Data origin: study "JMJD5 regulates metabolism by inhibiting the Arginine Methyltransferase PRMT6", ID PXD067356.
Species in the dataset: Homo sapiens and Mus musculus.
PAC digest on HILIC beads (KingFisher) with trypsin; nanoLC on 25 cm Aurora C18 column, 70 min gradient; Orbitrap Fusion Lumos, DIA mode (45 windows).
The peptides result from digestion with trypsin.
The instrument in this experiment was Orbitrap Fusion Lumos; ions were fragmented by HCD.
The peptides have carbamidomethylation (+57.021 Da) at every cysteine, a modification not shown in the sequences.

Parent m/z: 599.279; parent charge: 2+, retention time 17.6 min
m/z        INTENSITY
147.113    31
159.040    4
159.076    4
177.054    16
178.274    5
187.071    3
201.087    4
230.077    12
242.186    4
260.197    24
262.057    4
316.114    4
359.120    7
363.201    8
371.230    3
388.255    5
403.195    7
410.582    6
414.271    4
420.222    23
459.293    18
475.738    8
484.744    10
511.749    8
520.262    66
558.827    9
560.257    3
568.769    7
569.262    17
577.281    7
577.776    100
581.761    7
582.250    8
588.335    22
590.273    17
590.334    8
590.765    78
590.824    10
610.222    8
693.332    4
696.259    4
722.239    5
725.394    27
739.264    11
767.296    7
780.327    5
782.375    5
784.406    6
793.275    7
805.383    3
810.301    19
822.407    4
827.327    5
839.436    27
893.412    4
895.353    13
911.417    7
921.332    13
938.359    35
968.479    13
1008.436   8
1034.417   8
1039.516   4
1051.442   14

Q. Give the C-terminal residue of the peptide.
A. Lysine (K)

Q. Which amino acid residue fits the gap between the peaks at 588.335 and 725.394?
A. The interval measures 137.059 and matches histidine (H), residue mass 137.059.

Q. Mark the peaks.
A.
- y1, 147.113
- y2, 260.197
- y3, 388.255
- y4, 459.293
- y5, 588.335
- y6, 725.394
- y6++, 363.201
- y7, 839.436
- y7++, 420.222
- y8, 968.479
- y8++, 484.744
- y9, 1039.516
- y9++, 520.262
- b1, 159.040
- b2, 230.077
- b3, 359.120
- b5, 610.222
- b6, 739.264
- b7, 810.301
- b8, 938.359
- b9, 1051.442
- y2-H2O, 242.186
- y3-NH3, 371.230
- y7-NH3, 822.407
- y8-H2O++, 475.738
- y9-NH3++, 511.749
- b6-NH3, 722.239
- b7-NH3, 793.275
- b8-NH3, 921.332
- b9-NH3, 1034.417
- prec-H2O++, 590.273
- prec-NH3++, 590.765
- AE internal, 201.087

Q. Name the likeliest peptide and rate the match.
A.
1. [Carbamyl]-DAENHEAQLK 90%

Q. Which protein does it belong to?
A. Nuclear migration protein nudC (NUDC, Q9Y266, Homo sapiens), residues 124 to 133.